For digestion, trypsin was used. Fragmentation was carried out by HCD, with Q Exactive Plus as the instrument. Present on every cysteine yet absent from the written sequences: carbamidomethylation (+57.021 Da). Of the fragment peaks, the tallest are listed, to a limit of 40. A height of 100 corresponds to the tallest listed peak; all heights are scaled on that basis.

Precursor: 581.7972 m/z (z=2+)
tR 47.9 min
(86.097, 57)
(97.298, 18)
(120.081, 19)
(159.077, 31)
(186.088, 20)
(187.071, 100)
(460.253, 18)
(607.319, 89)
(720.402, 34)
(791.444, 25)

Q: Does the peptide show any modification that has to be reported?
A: Modifications to report: none.

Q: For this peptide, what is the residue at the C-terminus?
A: Aspartate [D].

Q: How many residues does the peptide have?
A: 11 amino acid residues.

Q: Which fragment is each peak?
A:
y4 460.25
y5 607.32
y6 720.40
y7 791.44
b2 187.07
a2 159.08
int(AN) 186.09
L/I immonium 86.10
F immonium 120.08

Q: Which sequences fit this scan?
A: DAANALFGRLD
Assignment confidence: 0.99
Competing matches: none in contention

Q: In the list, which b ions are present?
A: b2.

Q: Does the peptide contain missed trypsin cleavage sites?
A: Cleavage was missed after R9, for a total of 1.